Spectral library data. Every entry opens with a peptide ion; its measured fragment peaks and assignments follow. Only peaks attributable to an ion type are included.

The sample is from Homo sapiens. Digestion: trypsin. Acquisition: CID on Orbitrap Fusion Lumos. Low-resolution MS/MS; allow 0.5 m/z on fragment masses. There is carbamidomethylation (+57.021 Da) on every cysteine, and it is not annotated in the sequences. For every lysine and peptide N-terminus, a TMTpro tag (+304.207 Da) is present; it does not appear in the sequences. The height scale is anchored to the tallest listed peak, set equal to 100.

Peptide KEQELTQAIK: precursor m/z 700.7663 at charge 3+
451.43/71 "y1"
497.98/13 "b3^2"
562.38/45 "b4^2"
564.47/48 "y2"
619.01/49 "b5^2"
635.38/33 "y3"
660.59/17 "b6-18^2"
669.54/44 "b6^2"
694.84/68 "p-18^3"
724.66/19 "b7-18^2"
733.47/67 "b7^2"
763.40/15 "y4"
769.17/100 "b8^2"
825.61/80 "b9^2"
864.50/21 "y5"
865.47/7 "y5 iso1"
977.59/12 "y6 or b3-17"
Confidence in the match: almost certain

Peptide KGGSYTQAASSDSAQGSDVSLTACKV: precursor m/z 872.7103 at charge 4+
550.50/24 "y2"
710.48/73 "y3"
737.08/45 "b9^2"
780.52/25 "b10^2"
781.39/32 "y4"
820.78/100 "y13^2"
882.57/36 "y5"
960.43/24 "b14^2"
1082.74/21 "y7"
Confidence in the match: almost certain

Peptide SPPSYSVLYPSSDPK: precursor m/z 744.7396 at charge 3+
274.81/6 "y2^2"
392.39/4 "b1"
451.40/6 "y1"
467.89/43 "y6^2"
502.87/15 "b7-18^2"
511.91/12 "b7^2"
548.40/71 "y2"
568.44/75 "b8^2"
606.04/7 "y8^2"
650.01/100 "b9^2"
663.35/15 "y3"
698.49/5 "b10^2"
732.77/17 "b11-18^2"
776.44/9 "b12-18^2"
837.45/2 "y5"
842.85/10 "b13^2"
891.45/4 "b14^2"
916.51/3 "y6-18"
934.67/68 "y6"
1022.57/3 "b7"
1097.58/8 "y7"
1135.86/18 "b8"
1298.73/40 "b9"
1299.80/11 "b9 iso1"
Confidence in the match: almost certain

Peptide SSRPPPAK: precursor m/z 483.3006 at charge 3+
318.23/47 "b3^2"
358.72/76 "y4^2"
407.57/100 "y5^2"
461.37/11 "b2-18"
635.42/33 "b3"
636.35/7 "b3 iso1"
Confidence in the match: highly likely

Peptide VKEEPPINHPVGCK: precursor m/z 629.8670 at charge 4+
418.83/8 "b2^2"
432.98/100 "y5^2"
451.34/52 "y1"
548.01/50 "b4^2"
596.49/29 "b5^2"
668.38/56 "y3"
712.15/38 "y10^2"
758.66/79 "b8^2"
818.03/18 "b9-18^2"
826.87/55 "b9^2"
864.45/41 "y5"
865.40/23 "y5 iso1"
1094.64/7 "b4"
Confidence in the match: almost certain

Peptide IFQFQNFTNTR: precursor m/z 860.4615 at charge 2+
390.37/16 "a1 or y3"
418.39/40 "b1"
419.40/8 "b1 iso1"
491.28/4 "y4"
565.36/14 "b2"
638.22/6 "y5"
693.38/19 "b3"
752.27/11 "y6"
812.41/5 "a4"
840.40/12 "b4"
851.85/89 "p-18^2"
880.37/9 "y7"
968.54/12 "b5"
1027.57/22 "y8"
1082.41/5 "b6"
1155.52/16 "y9"
1156.51/5 "y9 iso1"
1229.61/9 "b7"
1302.89/100 "y10"
1330.69/7 "b8"
Confidence in the match: almost certain